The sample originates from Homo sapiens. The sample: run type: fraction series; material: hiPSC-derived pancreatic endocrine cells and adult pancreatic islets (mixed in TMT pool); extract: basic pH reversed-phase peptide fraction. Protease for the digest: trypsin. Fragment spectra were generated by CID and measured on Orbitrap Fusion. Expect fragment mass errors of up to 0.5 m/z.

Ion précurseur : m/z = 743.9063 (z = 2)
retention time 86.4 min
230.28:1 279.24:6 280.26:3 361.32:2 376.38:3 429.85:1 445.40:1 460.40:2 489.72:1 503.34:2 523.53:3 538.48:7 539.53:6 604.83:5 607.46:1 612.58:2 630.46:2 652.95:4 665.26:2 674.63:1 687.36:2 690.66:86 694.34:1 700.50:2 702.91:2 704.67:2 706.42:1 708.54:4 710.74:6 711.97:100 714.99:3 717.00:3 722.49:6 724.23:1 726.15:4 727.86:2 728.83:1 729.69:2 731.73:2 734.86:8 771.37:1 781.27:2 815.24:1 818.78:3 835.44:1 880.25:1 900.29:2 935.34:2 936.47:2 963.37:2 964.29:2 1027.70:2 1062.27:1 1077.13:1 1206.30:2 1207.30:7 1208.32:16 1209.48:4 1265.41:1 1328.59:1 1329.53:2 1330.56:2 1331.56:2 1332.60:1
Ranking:
1) [TMT6plex]-MVM[Oxidation]VEEFK[TMT6plex] (90%)
Mods: a TMT 6/10/11-plex tag on the N-terminus, oxidation on M3 and a TMT 6/10/11-plex tag on K8; Molecular formula: C61[13C]8H113N11[15N]2O18S2; Calculated mass: 1485.7977 Da; Matched intensity: 5%; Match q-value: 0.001; Source protein: Poly(A) polymerase alpha (PAPOLA, P51003); Protein positions: 335-342; Measured neutral mass: 1485.798 Da; Order not fixed by the main ion series: M1-V2, M3-E6
Fragment matches: 376.38 is y1; 460.40 is b2; 523.53 is y2; 734.86 is precursor-H2O 2+; 1027.70 is y6